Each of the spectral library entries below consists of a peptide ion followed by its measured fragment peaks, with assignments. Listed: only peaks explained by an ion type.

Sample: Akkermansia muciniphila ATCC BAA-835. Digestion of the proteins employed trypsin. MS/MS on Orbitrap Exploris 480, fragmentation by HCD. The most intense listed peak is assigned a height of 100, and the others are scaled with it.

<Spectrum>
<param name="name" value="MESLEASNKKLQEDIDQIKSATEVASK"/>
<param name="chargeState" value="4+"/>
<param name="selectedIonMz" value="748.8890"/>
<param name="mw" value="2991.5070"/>
<peakList>
<ion mz="104.053" y="38.04" ion="immonium M"/>
<ion mz="129.102" y="56.87" ion="y1-H2O"/>
<ion mz="147.113" y="11.07" ion="y1"/>
<ion mz="173.128" y="10.80" ion="internal SL-CO"/>
<ion mz="201.123" y="8.35" ion="internal SL"/>
<ion mz="233.096" y="50.35" ion="a2"/>
<ion mz="234.145" y="13.39" ion="y2"/>
<ion mz="261.090" y="42.47" ion="b2"/>
<ion mz="305.181" y="9.18" ion="y3"/>
<ion mz="330.113" y="10.96" ion="b3-H2O"/>
<ion mz="348.123" y="21.39" ion="b3"/>
<ion mz="695.379" y="10.17" ion="y13++"/>
<ion mz="744.387" y="8.46" ion="precursor-H2O++++"/>
<ion mz="744.631" y="16.63" ion="precursor-NH3++++"/>
<ion mz="744.880" y="14.49" ion="b13++"/>
<ion mz="763.383" y="21.93" ion="b20+++"/>
<ion mz="778.083" y="14.21" ion="y21+++"/>
<ion mz="792.411" y="30.88" ion="y8"/>
<ion mz="801.765" y="29.32" ion="y22+++"/>
<ion mz="817.422" y="8.68" ion="y15++"/>
<ion mz="844.780" y="44.80" ion="y23+++"/>
<ion mz="881.446" y="10.63" ion="y16++"/>
<ion mz="882.473" y="21.60" ion="y24+++"/>
<ion mz="911.488" y="100.00" ion="y25+++"/>
<ion mz="920.506" y="22.98" ion="y9"/>
<ion mz="937.993" y="14.58" ion="y17++"/>
<ion mz="954.504" y="31.76" ion="y26+++"/>
<ion mz="1002.034" y="8.42" ion="y18++"/>
</peakList>
</Spectrum>
Confidence: 99%

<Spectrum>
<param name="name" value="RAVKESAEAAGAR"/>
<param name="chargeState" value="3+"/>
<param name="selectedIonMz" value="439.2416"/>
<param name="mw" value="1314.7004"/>
<peakList>
<ion mz="102.055" y="17.48" ion="immonium E"/>
<ion mz="112.087" y="3.59" ion="immonium R-NH3"/>
<ion mz="131.081" y="8.26" ion="internal SA-CO"/>
<ion mz="158.092" y="4.43" ion="y1-NH3"/>
<ion mz="159.076" y="8.71" ion="internal SA"/>
<ion mz="173.092" y="4.22" ion="internal AE-CO"/>
<ion mz="175.119" y="15.22" ion="y1"/>
<ion mz="187.611" y="3.19" ion="y4++"/>
<ion mz="201.087" y="8.89" ion="internal AE"/>
<ion mz="228.145" y="4.27" ion="b2"/>
<ion mz="283.674" y="27.69" ion="b5-H2O++"/>
<ion mz="286.150" y="6.27" ion="y3-NH3"/>
<ion mz="292.678" y="19.81" ion="b5++"/>
<ion mz="299.218" y="12.67" ion="a3"/>
<ion mz="303.178" y="28.78" ion="y3"/>
<ion mz="327.215" y="36.84" ion="b3"/>
<ion mz="336.194" y="13.00" ion="b6++"/>
<ion mz="357.187" y="5.52" ion="y4-NH3"/>
<ion mz="362.708" y="5.51" ion="b7-H2O++"/>
<ion mz="371.714" y="7.24" ion="b7++"/>
<ion mz="374.215" y="58.40" ion="y4"/>
<ion mz="427.234" y="8.00" ion="b8-H2O++"/>
<ion mz="428.226" y="3.47" ion="y5-NH3"/>
<ion mz="433.237" y="23.22" ion="precursor-H2O+++"/>
<ion mz="436.236" y="8.69" ion="b8++"/>
<ion mz="445.252" y="100.00" ion="y5"/>
<ion mz="455.308" y="28.39" ion="b4"/>
<ion mz="471.753" y="8.12" ion="b9++"/>
<ion mz="566.344" y="8.25" ion="b5-H2O"/>
<ion mz="574.294" y="71.63" ion="y6"/>
<ion mz="584.358" y="15.97" ion="b5"/>
<ion mz="645.332" y="28.59" ion="y7"/>
<ion mz="671.380" y="5.59" ion="b6"/>
<ion mz="714.348" y="4.89" ion="y8-H2O"/>
<ion mz="732.366" y="27.17" ion="y8"/>
<ion mz="742.419" y="5.95" ion="b7"/>
<ion mz="861.405" y="7.32" ion="y9"/>
</peakList>
</Spectrum>
Confidence: 99%

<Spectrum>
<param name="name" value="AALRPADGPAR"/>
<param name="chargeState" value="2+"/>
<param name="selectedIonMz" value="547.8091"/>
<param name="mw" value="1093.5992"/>
<peakList>
<ion mz="112.087" y="3.78" ion="immonium R-NH3"/>
<ion mz="115.087" y="5.96" ion="a2"/>
<ion mz="143.081" y="3.01" ion="b2"/>
<ion mz="157.109" y="2.38" ion="y1-H2O"/>
<ion mz="158.093" y="4.20" ion="y1-NH3"/>
<ion mz="175.119" y="24.16" ion="y1"/>
<ion mz="256.167" y="2.29" ion="b3"/>
<ion mz="270.109" y="9.36" ion="internal DGP"/>
<ion mz="342.178" y="4.39" ion="y7++"/>
<ion mz="376.702" y="2.53" ion="b8++"/>
<ion mz="383.206" y="12.95" ion="y4-NH3"/>
<ion mz="395.240" y="2.86" ion="b4-NH3"/>
<ion mz="400.230" y="100.00" ion="y4"/>
<ion mz="411.715" y="2.55" ion="y8-NH3++"/>
<ion mz="412.268" y="12.81" ion="b4"/>
<ion mz="468.259" y="2.36" ion="y9-NH3++"/>
<ion mz="683.347" y="34.89" ion="y7"/>
<ion mz="695.384" y="90.50" ion="b7"/>
<ion mz="752.408" y="11.71" ion="b8"/>
<ion mz="822.423" y="4.46" ion="y8-NH3"/>
<ion mz="892.500" y="5.11" ion="a10"/>
<ion mz="920.486" y="9.83" ion="b10"/>
<ion mz="935.510" y="2.46" ion="y9-NH3"/>
</peakList>
</Spectrum>
Confidence: 99%